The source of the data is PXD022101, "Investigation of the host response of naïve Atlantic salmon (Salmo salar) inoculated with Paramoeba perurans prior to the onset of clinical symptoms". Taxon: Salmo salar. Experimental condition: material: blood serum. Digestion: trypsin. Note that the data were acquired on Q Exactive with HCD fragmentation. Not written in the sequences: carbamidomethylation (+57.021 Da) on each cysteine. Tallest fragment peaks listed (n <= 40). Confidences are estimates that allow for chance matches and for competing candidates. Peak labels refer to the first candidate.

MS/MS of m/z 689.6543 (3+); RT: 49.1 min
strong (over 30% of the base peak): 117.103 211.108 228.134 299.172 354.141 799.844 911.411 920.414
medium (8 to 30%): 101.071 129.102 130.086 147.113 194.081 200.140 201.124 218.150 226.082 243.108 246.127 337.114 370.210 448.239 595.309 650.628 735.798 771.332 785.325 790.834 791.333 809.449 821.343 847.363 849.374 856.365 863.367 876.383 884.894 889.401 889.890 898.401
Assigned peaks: {"y(1)": 147.113, "y(2)": 218.150, "y(15)^2": 771.332, "y(16)^2": 799.844, "y(17)^2": 849.374, "y(18)^2": 884.894, "y(19)^2": 920.414, "b(2)": 228.134, "b(3)": 299.172, "b(4)": 370.210, "y(1)-H2O": 129.102, "y(1)-NH3": 130.086, "y(2)-NH3": 201.124, "y(16)-H2O^2": 790.834, "y(16)-NH3^2": 791.333, "y(18)-NH3^2": 876.383, "y(19)-H2O^2": 911.411, "b(2)-NH3": 211.108, "a(2)": 200.140, "internal GQG": 243.108, "Q immonium": 101.071}
Proposed sequence: VQAAVGPMTESLGEGQGQAAK plus a calcium ion in place of two protons (+37.947 Da), site not determined, 40%